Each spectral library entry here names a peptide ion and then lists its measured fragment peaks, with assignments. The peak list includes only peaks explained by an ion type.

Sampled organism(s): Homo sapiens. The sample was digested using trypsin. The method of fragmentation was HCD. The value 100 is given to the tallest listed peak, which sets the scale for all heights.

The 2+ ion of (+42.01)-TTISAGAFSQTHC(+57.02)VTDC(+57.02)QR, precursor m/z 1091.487
peak 1824.779 / 69 y16
peak 1737.756 / 53 y15
peak 1719.762 / 26 b16
peak 1666.706 / 100 y14
peak 1609.695 / 38 y13
peak 1538.649 / 70 y12
peak 1391.582 / 99 y11
peak 1304.556 / 34 y10
peak 1176.490 / 67 y9
peak 1082.483 / 100 parent-H2O²⁺
peak 1075.438 / 66 y8
peak 969.440 / 28 y17²⁺
peak 938.382 / 78 y7
peak 912.895 / 79 y16²⁺
peak 869.379 / 38 y15²⁺
peak 833.861 / 51 y14²⁺
peak 805.347 / 36 y13²⁺
peak 778.352 / 58 y6
peak 769.829 / 35 y12²⁺
peak 696.294 / 13 y11²⁺
peak 679.282 / 69 y5
peak 644.323 / 49 b7
peak 626.319 / 14 b7-H2O
peak 578.239 / 29 y4
peak 573.289 / 50 b6
peak 555.274 / 31 b6-H2O
peak 498.253 / 41 b5-H2O
peak 463.208 / 76 y3
peak 445.231 / 29 b4
peak 427.219 / 46 b4-H2O
peak 358.197 / 24 b3
peak 340.187 / 45 b3-H2O
peak 287.136 / 14 int(SAGA)
peak 245.113 / 89 b2
peak 227.103 / 68 b2-H2O
peak 217.119 / 27 a2
peak 175.119 / 28 y1
How sure: 0.99

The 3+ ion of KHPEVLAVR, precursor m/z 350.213
peak 686.412 / 9 y6
peak 591.323 / 19 b5
peak 574.298 / 18 b5-NH3
peak 557.376 / 28 y5
peak 492.254 / 9 b4
peak 475.232 / 7 b4-NH3
peak 458.308 / 60 y4
peak 392.240 / 8 y7²⁺
peak 345.224 / 100 y3
peak 274.187 / 30 y2
peak 266.160 / 19 b2
peak 249.135 / 34 b2-NH3
peak 175.119 / 47 y1
peak 158.092 / 7 y1-NH3
peak 110.071 / 35 imm H
How sure: 0.99